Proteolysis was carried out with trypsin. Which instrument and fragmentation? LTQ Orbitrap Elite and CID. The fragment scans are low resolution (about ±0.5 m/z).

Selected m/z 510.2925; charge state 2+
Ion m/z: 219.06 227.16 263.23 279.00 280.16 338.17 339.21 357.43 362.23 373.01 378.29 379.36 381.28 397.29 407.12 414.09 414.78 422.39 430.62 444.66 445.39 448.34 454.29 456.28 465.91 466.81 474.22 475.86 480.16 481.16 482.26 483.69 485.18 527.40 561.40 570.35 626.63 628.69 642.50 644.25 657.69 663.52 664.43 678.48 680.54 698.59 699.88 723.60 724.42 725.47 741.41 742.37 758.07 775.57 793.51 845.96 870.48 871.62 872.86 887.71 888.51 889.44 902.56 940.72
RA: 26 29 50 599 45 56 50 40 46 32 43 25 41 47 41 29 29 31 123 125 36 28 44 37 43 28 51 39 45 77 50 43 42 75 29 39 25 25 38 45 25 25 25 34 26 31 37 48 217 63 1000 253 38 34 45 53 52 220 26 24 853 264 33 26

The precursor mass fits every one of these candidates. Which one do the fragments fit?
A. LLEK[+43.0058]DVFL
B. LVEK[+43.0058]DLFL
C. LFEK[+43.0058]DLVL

A
Count of matched b and y ions: 11 for A, 7 for B and 4 for C.

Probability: 0.90
Annotated peaks:
227.16,b2
279.00,y2
338.17,b3-H2O
378.29,y3
444.66,b7++ or y7-H2O++
527.40,b4
642.50,b5
664.43,y5
724.42,b6-NH3
725.47,b6-NH3 isotope
741.41,b6
742.37,b6 isotope
793.51,y6
870.48,b7-H2O
871.62,b7-NH3
888.51,b7
889.44,b7 isotope